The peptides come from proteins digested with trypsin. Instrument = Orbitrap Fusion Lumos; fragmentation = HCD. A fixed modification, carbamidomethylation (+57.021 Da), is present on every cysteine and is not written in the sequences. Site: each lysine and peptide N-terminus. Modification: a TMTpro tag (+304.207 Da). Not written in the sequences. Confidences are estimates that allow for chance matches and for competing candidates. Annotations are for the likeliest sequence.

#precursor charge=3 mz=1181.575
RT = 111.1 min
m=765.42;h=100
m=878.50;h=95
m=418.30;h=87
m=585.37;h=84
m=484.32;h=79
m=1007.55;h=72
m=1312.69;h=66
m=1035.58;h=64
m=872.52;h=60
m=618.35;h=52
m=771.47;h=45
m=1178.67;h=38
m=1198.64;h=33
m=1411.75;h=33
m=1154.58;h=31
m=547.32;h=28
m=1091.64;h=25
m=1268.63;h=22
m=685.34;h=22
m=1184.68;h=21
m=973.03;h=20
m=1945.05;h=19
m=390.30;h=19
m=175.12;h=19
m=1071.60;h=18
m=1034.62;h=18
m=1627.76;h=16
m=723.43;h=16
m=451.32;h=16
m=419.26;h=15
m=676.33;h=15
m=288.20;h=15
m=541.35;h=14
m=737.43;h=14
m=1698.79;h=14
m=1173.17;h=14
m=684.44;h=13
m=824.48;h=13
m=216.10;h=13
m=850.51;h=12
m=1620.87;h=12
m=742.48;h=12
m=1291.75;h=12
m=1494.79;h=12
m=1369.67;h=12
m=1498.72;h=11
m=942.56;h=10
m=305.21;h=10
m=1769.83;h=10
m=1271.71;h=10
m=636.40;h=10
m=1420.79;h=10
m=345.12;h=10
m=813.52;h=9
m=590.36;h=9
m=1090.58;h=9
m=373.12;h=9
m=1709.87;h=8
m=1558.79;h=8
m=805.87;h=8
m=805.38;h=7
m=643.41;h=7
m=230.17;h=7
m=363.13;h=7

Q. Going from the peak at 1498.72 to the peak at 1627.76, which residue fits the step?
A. The peaks are 129.04 apart, matching glutamate (E) with residue mass 129.04.

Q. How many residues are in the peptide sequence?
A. A total of 28 residues.

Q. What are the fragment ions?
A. y1 (175.12) | y2 (288.20) | y4 (484.32) | y5 (585.37) | y6 (684.44) | y7 (771.47) | y8 (872.52) | y9 (1035.58) | y10 (1198.64) | y11 (1312.69) | y12 (1411.75) | y13 (1558.79) | b1 (419.26) | b2 (547.32) | b3 (618.35) | b4 (765.42) | b5 (878.50) | b6 (1007.55) | b7 (1154.58) | b8 (1268.63) | b9 (1369.67) | b10 (1498.72) | b11 (1627.76) | b12 (1698.79) | b13 (1769.83) | y13-CH4SO (1494.79) | b7-CH4SO (1090.58) | a3 (590.36) | a4 (737.43) | a5 (850.51) | int. NT (216.10) | int. M(ox)NT-H2O (345.12) | int. M(ox)NT (363.13) | whole tag (305.21)

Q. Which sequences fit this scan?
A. NQAFIEM(ox)NTEEAANTM(ox)VNYYTSVTPVLR - 0.99